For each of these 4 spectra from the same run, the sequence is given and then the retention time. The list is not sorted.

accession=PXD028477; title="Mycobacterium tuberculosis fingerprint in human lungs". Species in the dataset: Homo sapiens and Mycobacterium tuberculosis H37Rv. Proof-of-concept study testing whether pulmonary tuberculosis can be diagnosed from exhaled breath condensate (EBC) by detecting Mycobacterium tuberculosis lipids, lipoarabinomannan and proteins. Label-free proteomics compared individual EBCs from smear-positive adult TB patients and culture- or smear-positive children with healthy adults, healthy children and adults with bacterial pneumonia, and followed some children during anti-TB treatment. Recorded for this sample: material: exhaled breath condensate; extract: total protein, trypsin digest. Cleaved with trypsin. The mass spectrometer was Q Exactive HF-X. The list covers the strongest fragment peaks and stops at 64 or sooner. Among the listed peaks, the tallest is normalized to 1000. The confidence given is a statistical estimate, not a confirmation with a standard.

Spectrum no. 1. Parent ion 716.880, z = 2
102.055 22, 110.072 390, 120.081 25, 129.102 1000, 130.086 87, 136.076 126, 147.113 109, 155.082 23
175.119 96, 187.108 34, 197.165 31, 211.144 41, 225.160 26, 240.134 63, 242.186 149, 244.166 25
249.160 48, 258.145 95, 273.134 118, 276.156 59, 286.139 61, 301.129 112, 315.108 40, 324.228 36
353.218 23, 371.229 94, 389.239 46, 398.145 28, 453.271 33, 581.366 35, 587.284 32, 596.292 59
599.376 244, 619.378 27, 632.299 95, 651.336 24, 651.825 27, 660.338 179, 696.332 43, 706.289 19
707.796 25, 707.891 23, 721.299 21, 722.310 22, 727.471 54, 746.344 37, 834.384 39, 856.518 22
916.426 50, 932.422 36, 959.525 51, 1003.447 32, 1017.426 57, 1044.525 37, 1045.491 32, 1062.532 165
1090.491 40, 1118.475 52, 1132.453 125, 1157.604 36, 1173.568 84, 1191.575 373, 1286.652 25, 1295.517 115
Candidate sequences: {"LKECCEKPLLEK": "firm, 99%"}
Fragment ions: y1-H2O at 129.102, y10 at 1191.575, y5 at 599.376, y11^2 at 660.338, y9 at 1062.532, b2 at 242.186, y1 at 147.113, y2-H2O at 258.145, b3 at 371.229, y1-NH3 at 130.086, y10-H2O at 1173.568, y2 at 276.156, y10^2 at 596.292, y6 at 727.471, y8 at 959.525, y3 at 389.239, int. PL at 211.144, b7 at 834.384, b9 at 1044.525, b10 at 1157.604, int. PLL at 324.228, y5-H2O at 581.366, int. PLLE at 453.271, y10-H2O^2 at 587.284, y11-NH3^2 at 651.825, b2-NH3 at 225.160, b11 at 1286.652, y11-H2O^2 at 651.336, b3-H2O at 353.218, E immonium at 102.055, y7 at 856.518, b6 at 706.289
Eluted at 23.0 min

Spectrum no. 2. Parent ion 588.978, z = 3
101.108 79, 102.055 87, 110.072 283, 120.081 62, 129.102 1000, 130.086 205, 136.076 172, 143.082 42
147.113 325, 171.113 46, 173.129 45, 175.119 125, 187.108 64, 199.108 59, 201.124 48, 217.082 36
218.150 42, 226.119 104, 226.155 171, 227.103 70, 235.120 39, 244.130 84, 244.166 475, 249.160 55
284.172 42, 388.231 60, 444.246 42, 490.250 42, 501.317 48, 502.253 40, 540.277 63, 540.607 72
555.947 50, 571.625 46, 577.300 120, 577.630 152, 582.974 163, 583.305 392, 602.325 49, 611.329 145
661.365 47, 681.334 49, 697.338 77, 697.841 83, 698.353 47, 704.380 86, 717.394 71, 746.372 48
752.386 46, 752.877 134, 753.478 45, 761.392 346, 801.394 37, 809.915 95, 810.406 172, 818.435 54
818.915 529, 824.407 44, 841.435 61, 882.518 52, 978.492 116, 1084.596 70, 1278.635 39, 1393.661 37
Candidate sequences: {"KDNSVHW(+15.99)ERPQKPK": "good, 90%"}
Fragment ions: y1-H2O at 129.102, y13^2 at 818.915, y2 at 244.166, prec-NH3^3 at 583.305, b12^2 at 761.392, y1 at 147.113, H immonium at 110.072, y1-NH3 at 130.086, y13-NH3^2 at 810.406, y2-H2O at 226.155, prec-H2O^3 at 582.974, y9^2 at 611.329, b12-NH3^2 at 752.877, b2-H2O at 226.119, b13^2 at 809.915, E immonium at 102.055, y11^2 at 704.380, b2 at 244.130, b11^2+i at 697.841, a1 at 101.108, b11^2 at 697.338, y8 at 1084.596, b2-NH3 at 227.103, int. SV at 187.108, y7 at 882.518, b6 at 681.334, y9-H2O^2 at 602.325, b12-H2O^2 at 752.386, y6 at 753.478, b11 at 1393.661, b13-NH3^2 at 801.394
Eluted at 16.9 min

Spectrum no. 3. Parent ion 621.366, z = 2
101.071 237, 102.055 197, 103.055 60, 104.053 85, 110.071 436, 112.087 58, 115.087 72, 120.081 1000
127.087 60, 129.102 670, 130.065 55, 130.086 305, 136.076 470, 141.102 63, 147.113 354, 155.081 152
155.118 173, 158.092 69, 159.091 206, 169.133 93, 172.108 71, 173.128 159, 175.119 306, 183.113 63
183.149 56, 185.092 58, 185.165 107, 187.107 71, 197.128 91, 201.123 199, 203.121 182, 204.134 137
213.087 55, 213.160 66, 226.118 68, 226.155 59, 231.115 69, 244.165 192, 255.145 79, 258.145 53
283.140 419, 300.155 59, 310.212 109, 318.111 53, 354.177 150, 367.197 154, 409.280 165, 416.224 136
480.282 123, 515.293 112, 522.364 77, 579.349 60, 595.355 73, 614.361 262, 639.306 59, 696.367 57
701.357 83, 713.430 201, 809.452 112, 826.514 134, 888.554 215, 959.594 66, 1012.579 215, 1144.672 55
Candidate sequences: {"PGQAPVLVIYGK": "firm, 99%"}
Fragment ions: y1-H2O at 129.102, Y immonium at 136.076, b3 at 283.140, y1 at 147.113, y1-NH3 at 130.086, Q immonium at 101.071, y8 at 888.554, int. PVLV at 409.280, y3 at 367.197, b2 at 155.081, b4 at 354.177, y2 at 204.134, y4 at 480.282, int. PVL at 310.212, a3 at 255.145, int. PVLVI at 522.364, y2-NH3 at 187.107, y9 at 959.594, y5 at 579.349, a2 at 127.087, y11 at 1144.672
Eluted at 43.6 min

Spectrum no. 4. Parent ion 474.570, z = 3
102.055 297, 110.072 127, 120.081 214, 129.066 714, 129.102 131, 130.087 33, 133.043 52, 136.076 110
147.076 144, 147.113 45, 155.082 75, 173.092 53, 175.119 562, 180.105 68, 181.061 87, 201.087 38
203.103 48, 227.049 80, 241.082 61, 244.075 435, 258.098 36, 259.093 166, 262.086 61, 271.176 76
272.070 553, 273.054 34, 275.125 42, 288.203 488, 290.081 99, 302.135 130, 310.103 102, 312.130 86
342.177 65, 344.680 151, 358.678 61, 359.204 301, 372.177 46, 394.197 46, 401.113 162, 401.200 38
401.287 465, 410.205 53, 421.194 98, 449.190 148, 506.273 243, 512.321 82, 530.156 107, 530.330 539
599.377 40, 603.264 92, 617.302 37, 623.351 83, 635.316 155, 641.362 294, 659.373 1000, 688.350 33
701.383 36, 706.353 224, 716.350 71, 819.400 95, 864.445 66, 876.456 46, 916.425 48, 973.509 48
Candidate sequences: {"SSHHPGIAEFPSR": "firm, 99%"}
Fragment ions: y1 at 175.119, y3 at 359.204, E immonium at 102.055, y4 at 506.273, y6 at 706.353, F immonium at 120.081, y5 at 635.316, b4 at 449.190, a2 at 147.076, b6^2 at 302.135, H immonium at 110.072, a4 at 421.194, b6 at 603.264, b3 at 312.130, b7 at 716.350, y3^2 at 180.105, y3-NH3 at 342.177, b7^2 at 358.678, y9 at 973.509, b9 at 916.425, int. HHP at 372.177, b8^2 at 394.197, y8 at 876.456, y5-H2O at 617.302, a7 at 688.350
Eluted at 22.2 min